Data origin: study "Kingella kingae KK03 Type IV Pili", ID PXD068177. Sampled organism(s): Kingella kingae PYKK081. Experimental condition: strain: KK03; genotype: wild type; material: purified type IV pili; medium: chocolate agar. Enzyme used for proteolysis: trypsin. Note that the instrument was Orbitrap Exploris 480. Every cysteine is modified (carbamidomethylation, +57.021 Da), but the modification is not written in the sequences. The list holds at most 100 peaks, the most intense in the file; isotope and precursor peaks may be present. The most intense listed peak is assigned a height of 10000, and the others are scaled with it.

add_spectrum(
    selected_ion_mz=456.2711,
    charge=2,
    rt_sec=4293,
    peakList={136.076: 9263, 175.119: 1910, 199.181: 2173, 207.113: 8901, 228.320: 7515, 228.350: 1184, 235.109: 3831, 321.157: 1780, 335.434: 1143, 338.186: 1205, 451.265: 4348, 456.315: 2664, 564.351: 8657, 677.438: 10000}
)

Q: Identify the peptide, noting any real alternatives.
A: AYLLIYR
Confidence: near certain, 99%

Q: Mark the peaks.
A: Imm-Y 136.076; y1 175.119; a2 207.113; b2 235.109; y2-NH3 321.157; y2 338.186; y3 451.265; y4 564.351; y5 677.438

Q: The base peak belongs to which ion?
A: The ion y5 gives the peak at m/z 677.438; it corresponds to the last 5 residues (LLIYR), charge 1+.

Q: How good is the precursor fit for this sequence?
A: m/z (calc) = 456.2711; error = 0.0 ppm.

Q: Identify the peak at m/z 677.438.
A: m/z 677.438 is assigned as y5, that is, the last 5 residues (LLIYR), charge 1+.